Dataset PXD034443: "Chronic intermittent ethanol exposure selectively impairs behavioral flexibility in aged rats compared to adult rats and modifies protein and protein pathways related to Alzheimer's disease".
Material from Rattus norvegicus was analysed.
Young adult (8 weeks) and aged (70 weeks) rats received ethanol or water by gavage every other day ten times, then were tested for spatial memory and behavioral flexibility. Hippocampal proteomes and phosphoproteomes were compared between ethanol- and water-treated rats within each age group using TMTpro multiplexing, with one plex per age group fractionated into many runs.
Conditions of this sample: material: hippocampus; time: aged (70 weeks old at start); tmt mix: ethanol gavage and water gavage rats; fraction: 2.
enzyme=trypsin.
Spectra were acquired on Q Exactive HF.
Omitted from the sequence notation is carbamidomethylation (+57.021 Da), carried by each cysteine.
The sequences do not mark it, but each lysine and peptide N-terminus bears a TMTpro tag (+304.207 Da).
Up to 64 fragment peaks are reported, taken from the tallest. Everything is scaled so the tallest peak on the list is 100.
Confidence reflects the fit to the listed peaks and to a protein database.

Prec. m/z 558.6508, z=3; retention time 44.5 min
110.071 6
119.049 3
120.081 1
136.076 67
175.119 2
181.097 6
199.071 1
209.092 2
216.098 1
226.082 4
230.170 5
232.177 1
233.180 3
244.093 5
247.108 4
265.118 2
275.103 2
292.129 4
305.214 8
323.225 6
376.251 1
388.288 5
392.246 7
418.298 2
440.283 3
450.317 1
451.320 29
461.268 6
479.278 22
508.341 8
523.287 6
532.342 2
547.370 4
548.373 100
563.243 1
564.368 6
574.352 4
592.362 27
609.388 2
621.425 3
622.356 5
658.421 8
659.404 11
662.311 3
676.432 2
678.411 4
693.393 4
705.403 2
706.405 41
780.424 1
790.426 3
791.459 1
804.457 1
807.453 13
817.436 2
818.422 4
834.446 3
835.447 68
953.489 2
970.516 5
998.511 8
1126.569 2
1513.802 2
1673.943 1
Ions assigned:
- y2, 548.373
- b5, 835.447
- immonium Y, 136.076
- b4, 706.405
- y1, 451.320
- b3, 592.362
- b2, 479.278
- a5, 807.453
- y3-17, 659.404
- b6, 998.511
- y3-18, 658.421
- whole tag, 305.214
- b1, 392.246
- a3, 564.368
- b2-18, 461.268
- int. NE, 244.093
- a6, 970.516
- int. YQ, 292.129
- b5-17, 818.422
- int. NE-18, 226.082
- b3-18, 574.352
- a4, 678.411
- y3, 676.432
- b7, 1126.569
- b5-18, 817.436
- precursor, 1673.943
- int. NE-28, 216.098
Interpretation: SSLNEYQPK (99%)
Molecular formula: C62[13C]14H122N14[15N]4O23 | Monoisotopic mass: 1672.9281 Da | Explained intensity: 81%